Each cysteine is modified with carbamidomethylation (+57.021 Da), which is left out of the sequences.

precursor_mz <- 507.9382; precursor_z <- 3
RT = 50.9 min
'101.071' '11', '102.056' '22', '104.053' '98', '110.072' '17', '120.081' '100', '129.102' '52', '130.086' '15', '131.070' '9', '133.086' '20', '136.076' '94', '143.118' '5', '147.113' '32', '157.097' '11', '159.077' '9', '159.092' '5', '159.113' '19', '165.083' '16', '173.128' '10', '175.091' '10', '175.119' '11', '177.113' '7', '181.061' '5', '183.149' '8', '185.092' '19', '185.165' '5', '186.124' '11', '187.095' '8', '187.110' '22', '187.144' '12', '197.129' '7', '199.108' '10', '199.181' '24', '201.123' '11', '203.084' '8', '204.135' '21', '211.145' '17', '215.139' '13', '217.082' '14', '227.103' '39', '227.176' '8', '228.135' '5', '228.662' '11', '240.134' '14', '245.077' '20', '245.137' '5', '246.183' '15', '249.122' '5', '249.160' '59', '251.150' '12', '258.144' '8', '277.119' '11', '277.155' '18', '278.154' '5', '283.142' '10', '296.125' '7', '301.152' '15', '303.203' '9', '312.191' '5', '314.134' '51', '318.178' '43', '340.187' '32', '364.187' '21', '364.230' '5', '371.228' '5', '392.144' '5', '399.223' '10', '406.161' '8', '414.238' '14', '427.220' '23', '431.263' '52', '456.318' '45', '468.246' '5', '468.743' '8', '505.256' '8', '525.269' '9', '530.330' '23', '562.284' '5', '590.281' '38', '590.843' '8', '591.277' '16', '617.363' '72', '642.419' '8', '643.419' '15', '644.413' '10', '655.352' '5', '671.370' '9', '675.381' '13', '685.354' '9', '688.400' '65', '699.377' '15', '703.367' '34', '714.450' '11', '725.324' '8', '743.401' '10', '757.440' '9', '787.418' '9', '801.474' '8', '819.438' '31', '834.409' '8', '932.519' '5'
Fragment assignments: 102.056 -> imm E | 104.053 -> imm M | 129.102 -> y1-H2O+ | 130.086 -> y1-NH3+ | 136.076 -> imm Y | 147.113 -> y1+ | 157.097 -> int(SP-CO) | 159.077 -> int(AS) | 173.128 -> int(IS-CO) | 175.091 -> int(MA-CO) | 185.092 -> int(SP) | 186.124 -> y2-H2O+ | 187.110 -> y2-NH3+ | 199.108 -> int(PE-CO) | 201.123 -> int(IS) | 203.084 -> int(MA) | 204.135 -> y2+ | 227.103 -> int(PE) | 228.135 -> int(LN) | 240.134 -> int(ASV-H2O) | 249.160 -> a2+ | 258.144 -> int(ASV) | 277.155 -> b2+ | 296.125 -> int(SPE-H2O) | 301.152 -> y3-NH3+ | 314.134 -> int(SPE) | 318.178 -> y3+ | 340.187 -> int(PEI) | 364.187 -> b3+ | 371.228 -> int(ASVL) | 414.238 -> y4-NH3+ | 427.220 -> int(ISPE) | 431.263 -> y4+ | 530.330 -> y5+ | 562.284 -> a5+ | 590.281 -> b5+ | 617.363 -> y6+ | 671.370 -> y7-NH3+ | 685.354 -> b6-H2O+ | 688.400 -> y7+ | 703.367 -> b6+ | 819.438 -> y8+ | 834.409 -> b7+ | 932.519 -> y9+
Possible peptides:
- YISPEIMASVLNGK - 99%
Modifications: none | Chemical formula: C68H112N16O21S | Error: +1.3 ppm | Matched intensity: 63% | Observed mass: 1520.793 Da

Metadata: The specimen is from Homo sapiens. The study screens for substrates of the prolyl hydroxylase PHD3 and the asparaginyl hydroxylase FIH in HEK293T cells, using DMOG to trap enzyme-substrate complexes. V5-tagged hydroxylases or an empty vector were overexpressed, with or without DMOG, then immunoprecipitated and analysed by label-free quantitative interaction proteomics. Enzymatic digestion was performed using trypsin. Fragmentation method: HCD.